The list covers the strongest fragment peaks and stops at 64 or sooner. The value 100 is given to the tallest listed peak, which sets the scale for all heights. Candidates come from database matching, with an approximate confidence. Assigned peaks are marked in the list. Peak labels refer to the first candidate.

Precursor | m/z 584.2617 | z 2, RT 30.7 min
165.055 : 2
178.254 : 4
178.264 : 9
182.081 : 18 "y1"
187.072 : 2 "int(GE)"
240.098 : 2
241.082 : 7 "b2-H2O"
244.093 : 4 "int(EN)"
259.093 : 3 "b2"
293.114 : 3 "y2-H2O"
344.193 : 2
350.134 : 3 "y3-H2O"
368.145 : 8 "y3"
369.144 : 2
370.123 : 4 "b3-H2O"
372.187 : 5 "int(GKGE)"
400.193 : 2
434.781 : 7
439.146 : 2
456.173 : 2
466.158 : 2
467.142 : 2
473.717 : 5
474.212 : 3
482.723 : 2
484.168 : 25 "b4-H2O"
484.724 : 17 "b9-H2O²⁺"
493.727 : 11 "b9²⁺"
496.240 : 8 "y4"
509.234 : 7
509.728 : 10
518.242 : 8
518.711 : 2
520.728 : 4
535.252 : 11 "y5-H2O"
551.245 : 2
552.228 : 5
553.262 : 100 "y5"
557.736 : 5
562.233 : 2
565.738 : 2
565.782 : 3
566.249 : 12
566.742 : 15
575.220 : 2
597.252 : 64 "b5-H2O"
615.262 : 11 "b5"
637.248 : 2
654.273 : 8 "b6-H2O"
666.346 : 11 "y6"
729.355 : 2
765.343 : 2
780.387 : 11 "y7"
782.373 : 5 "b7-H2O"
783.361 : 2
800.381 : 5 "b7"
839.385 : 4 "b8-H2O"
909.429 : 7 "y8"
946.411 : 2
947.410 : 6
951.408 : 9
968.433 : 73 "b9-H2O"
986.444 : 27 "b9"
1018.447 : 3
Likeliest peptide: EEENLGKGEY [almost certain]
Calculated monoisotopic mass: 1166.5091 Da | Precursor mass error: -0.3 ppm | Backbone bonds with an ion: 7 of 9 | Protein's organism: Homo sapiens

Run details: Sample species: Homo sapiens. Experimental condition: material: brain tumor tissue; clinical group: medulloblastoma; extract: HLA class I immunoprecipitation (W6/32). No enzymatic digestion preceded the measurement of these peptides. For these measurements the instrument was Orbitrap Fusion Lumos and fragmentation was done by CID.